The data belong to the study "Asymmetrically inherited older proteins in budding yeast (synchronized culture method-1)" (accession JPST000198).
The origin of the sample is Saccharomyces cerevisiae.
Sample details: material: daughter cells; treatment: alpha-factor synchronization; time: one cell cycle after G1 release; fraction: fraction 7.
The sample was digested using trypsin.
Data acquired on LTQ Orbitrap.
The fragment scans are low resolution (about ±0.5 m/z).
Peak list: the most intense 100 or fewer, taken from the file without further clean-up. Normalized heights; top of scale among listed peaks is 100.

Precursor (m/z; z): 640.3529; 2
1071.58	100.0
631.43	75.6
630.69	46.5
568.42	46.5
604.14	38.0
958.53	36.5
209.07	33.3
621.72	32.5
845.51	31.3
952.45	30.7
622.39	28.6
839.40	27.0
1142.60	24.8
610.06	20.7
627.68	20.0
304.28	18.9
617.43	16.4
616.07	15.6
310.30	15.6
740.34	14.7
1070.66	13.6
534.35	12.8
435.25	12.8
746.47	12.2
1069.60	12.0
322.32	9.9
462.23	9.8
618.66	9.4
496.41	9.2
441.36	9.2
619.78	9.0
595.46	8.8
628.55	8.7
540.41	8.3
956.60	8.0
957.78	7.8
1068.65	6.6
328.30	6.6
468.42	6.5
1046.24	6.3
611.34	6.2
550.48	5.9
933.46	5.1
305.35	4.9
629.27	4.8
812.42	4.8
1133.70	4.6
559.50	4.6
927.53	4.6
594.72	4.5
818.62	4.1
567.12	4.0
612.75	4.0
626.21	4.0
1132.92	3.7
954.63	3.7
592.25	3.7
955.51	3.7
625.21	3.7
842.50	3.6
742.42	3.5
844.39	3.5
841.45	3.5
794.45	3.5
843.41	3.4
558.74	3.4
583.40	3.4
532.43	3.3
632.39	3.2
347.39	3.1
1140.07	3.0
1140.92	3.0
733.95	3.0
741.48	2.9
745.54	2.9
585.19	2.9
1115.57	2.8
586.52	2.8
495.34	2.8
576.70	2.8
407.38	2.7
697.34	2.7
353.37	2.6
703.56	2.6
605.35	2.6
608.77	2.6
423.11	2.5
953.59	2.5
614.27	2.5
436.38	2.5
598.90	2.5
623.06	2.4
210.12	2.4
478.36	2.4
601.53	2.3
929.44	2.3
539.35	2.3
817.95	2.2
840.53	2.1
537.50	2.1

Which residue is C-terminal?
Lysine, i.e. K.

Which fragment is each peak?
353.37: y3 +LSK[Label:13C(6)], 468.42: y4 +D, 746.47: y6 +YD, 845.51: y7 +V, 958.53: y8 +I, 1071.58: y9 +L, 1142.60: y10 +A, 209.07: b2 +HA, 322.32: b3 +L, 435.25: b4 +I, 534.35: b5 +V, 697.34: b6 +Y, 812.42: b7 +D, 927.53: b8 +D, 304.28: b3-H2O, 794.45: b7-H2O, 631.43: p-H2O^2+, 436.38: b4 M+1

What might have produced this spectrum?
HALIVYDDLSK[Label:13C(6)]
Certainty: almost certain

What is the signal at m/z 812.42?
The ion b7 gives the peak at m/z 812.42; it corresponds to the first 7 residues (HALIVYD), charge 1+.